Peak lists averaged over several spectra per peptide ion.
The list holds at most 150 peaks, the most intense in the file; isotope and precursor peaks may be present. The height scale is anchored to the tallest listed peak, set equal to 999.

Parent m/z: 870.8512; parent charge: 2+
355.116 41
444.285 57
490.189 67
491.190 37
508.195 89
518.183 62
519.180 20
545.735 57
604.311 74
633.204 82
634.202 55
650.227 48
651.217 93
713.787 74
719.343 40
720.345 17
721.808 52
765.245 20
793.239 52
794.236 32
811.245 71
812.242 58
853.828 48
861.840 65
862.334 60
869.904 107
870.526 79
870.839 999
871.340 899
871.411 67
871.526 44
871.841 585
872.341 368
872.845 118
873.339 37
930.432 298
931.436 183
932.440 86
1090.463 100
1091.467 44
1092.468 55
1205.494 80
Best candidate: EGEGYDC(cam)PNDC(cam)AVVR
Reliability: fairly high
Elemental formula: C69H105N21O28S2; Explained intensity: 84%
Assigned peaks:
mz,ion
870.839,precursor++
871.340,precursor++ iso1
871.841,precursor++ iso2
872.341,precursor++ iso3
930.432,y8
931.436,y8 iso1
1090.463,y9
651.217,b6
932.440,y8 iso2
633.204,b6-H2O
1205.494,y10
604.311,y5
811.245,b7
861.840,precursor-H2O++
518.183,b5-H2O
862.334,precursor-H2O++ iso1
812.242,b7 iso1
545.735,y9++
444.285,y4
1092.468,y9 iso2
634.202,b6-H2O iso1
793.239,b7-H2O
1091.467,y9 iso1
355.116,b4-H2O
719.343,y6
794.236,b7-H2O iso1
519.180,b5-H2O iso1
720.345,y6 iso1

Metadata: Source species: Zea mays. Fragmentation method: CID.